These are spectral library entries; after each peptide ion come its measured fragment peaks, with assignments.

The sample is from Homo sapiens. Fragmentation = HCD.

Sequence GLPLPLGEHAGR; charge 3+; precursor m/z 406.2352
110.073 <5> "immonium H"
120.082 <2>
143.119 <43> "a2"
171.114 <9> "b2"
175.121 <4> "y1"
183.151 <99> "int(LP-CO)"
209.106 <2> "int(HA)"
211.146 <29> "int(LP)"
220.624 <4> "y4 2+"
232.143 <4> "y2"
268.168 <5> "b3"
279.487 <6>
284.012 <3>
303.180 <9> "y3"
313.028 <6>
313.656 <9> "y6 2+"
324.133 <2> "int(GEH)"
349.533 <5> "y10 3+"
369.216 <1>
370.199 <17> "y7 2+"
375.191 <2>
395.171 <1> "int(GEHA)"
397.212 <4> "int(PLGE)"
409.720 <3> "y8-H2O 2+"
418.726 <100> "y8 2+"
423.215 <1> "y4-NH3"
440.240 <18> "y4"
475.269 <8> "y9 2+"
534.273 <2> "int(PLGEH)"
566.271 <2>
569.284 <5> "y5"
591.270 <1>
605.312 <1> "int(PLGEHA)"
609.285 <2> "y6-NH3"
626.306 <67> "y6"
739.391 <29> "y7"
749.377 <2>
819.413 <2> "y8-NH3"
836.445 <37> "y8"
949.536 <1> "y9"
Confidence: 0.99

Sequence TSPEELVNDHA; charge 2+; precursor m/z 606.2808
102.055 <9> "immonium E"
110.072 <81> "immonium H"
116.071 <19>
120.081 <24>
129.102 <26>
130.086 <12>
136.076 <24>
143.082 <18>
147.113 <15>
161.092 <54> "a2"
173.129 <21>
175.119 <12>
185.165 <10>
189.087 <29> "b2"
199.108 <100> "int(PE-CO)"
201.123 <13>
210.025 <13>
227.103 <67> "int(PE)"
227.115 <41> "y2"
253.093 <10> "int(DH)"
259.092 <9> "int(EE)"
342.140 <24> "y3"
356.145 <65> "int(PEE)"
367.135 <12> "int(NDH)"
438.163 <10>
441.236 <9>
453.718 <11>
456.184 <52> "y4"
469.229 <31> "int(PEEL)"
503.235 <9> "y9-H2O 2+"
512.239 <36> "y9 2+"
555.252 <52> "y5"
568.299 <10> "int(PEELV)"
668.336 <41> "y6"
708.329 <11>
779.366 <28> "y7-H2O"
797.375 <72> "y7"
908.411 <19> "y8-H2O"
926.421 <48> "y8"
1023.472 <20> "y9"
Confidence: 0.99

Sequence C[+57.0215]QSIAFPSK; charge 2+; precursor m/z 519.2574
110.071 <4>
116.016 <4>
120.081 <10> "immonium F"
129.102 <17> "y1-H2O"
130.086 <8> "y1-NH3"
133.043 <30> "a1"
136.076 <6>
144.012 <6>
147.113 <17> "y1"
161.038 <4>
175.120 <5>
178.065 <46>
181.061 <10>
185.092 <6> "int(PS)"
198.088 <6>
201.124 <6> "int(SI)"
211.108 <5>
216.135 <6> "y2-H2O"
234.145 <18> "y2"
272.071 <10> "b2-NH3"
272.161 <17> "int(SIA)"
273.135 <8>
289.097 <21> "b2"
301.129 <5>
312.155 <4>
313.188 <10> "y3-H2O"
331.198 <100> "y3"
341.092 <6>
358.119 <8> "b3-H2O"
359.102 <4> "b3-NH3"
376.129 <11> "b3"
383.193 <7>
471.202 <5> "b4-H2O"
478.267 <19> "y4"
542.240 <5> "b5-H2O"
549.303 <16> "y5"
662.386 <6> "y6"
736.400 <11>
749.420 <18> "y7"
860.455 <5> "y8-NH3"
Confidence: 0.99

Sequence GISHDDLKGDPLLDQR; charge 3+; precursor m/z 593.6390
110.072 <7> "immonium H"
120.081 <10>
129.102 <29>
136.076 <7>
141.102 <10>
143.118 <24> "a2"
169.097 <11>
171.113 <8> "b2"
175.119 <10> "y1"
183.149 <7>
203.121 <19>
225.098 <7> "int(SH)"
239.095 <7>
283.145 <8>
285.010 <8>
303.178 <60> "y2"
355.070 <31>
371.217 <16> "y6 2+"
418.205 <7> "y3"
434.693 <10>
455.152 <9> "int(SHDD)"
479.742 <100>
519.747 <20> "b10 2+"
531.290 <17> "y4"
536.939 <8> "y14 3+"
602.325 <17>
625.253 <15> "b6"
644.382 <7>
738.343 <12> "b7"
739.364 <7>
741.427 <60> "y6"
790.387 <35>
804.904 <11> "y14 2+"
861.425 <22>
868.376 <8>
876.433 <7>
913.472 <15> "y8"
916.473 <8>
958.477 <44>
1038.486 <9> "b10"
Confidence: 0.99

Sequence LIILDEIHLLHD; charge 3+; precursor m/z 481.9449
110.072 <10> "immonium H"
175.119 <10>
199.181 <79> "a2"
217.083 <5> "int(DE-CO)"
227.066 <5> "int(DE-H2O)"
227.175 <23> "b2"
245.077 <13> "int(DE)"
251.150 <6> "int(IH)"
271.104 <16> "y2"
288.203 <5>
312.156 <10>
318.180 <4>
330.166 <7>
340.150 <7> "int(LDE-H2O)"
358.161 <17> "int(LDE)"
364.235 <5> "int(IHL)"
384.188 <7> "y3"
415.182 <14>
425.828 <8>
429.728 <5> "y7-H2O 2+"
435.272 <20>
443.838 <5>
471.244 <5> "int(ILDE)"
495.216 <6> "int(DEIH)"
496.247 <9> "y8 2+"
497.272 <7> "y4"
548.355 <12>
552.787 <16> "y9 2+"
605.377 <100>
608.303 <12>
609.324 <10> "y10 2+"
634.330 <13> "y5"
718.461 <9>
721.388 <14>
747.420 <6> "y6"
834.471 <7>
858.446 <4> "y7-H2O"
876.458 <5> "y7"
991.487 <21> "y8"
1104.573 <9> "y9"
Confidence: 0.99

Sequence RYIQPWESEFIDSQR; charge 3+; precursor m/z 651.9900
120.081 <23> "immonium F"
130.065 <11>
136.076 <5> "immonium Y"
159.092 <7> "immonium W"
175.119 <10> "y1"
217.082 <7> "int(ES)"
219.149 <5>
233.165 <6>
256.145 <17> "int(PW-CO)"
281.161 <11> "b4 2+"
284.140 <19> "int(PW)"
390.209 <32> "y3"
405.262 <5> "a3"
408.730 <14>
413.182 <12> "int(PWE)"
414.270 <7>
433.256 <15> "b3"
450.282 <5>
487.247 <7> "b7 2+"
505.237 <48> "y4"
533.320 <10> "a4"
561.314 <100> "b4"
618.321 <36> "y5"
658.369 <5> "b5"
765.389 <49> "y6"
771.400 <7>
816.451 <7> "a6"
844.442 <25> "b6"
883.488 <6>
884.493 <7>
888.466 <5>
894.430 <12> "y7"
973.488 <18> "b7"
981.465 <44> "y8"
1055.477 <6>
1060.516 <5> "b8"
1092.496 <9> "y9-H2O"
1110.505 <20> "y9"
1189.567 <16> "b9"
1336.630 <5> "b10"
Confidence: 0.90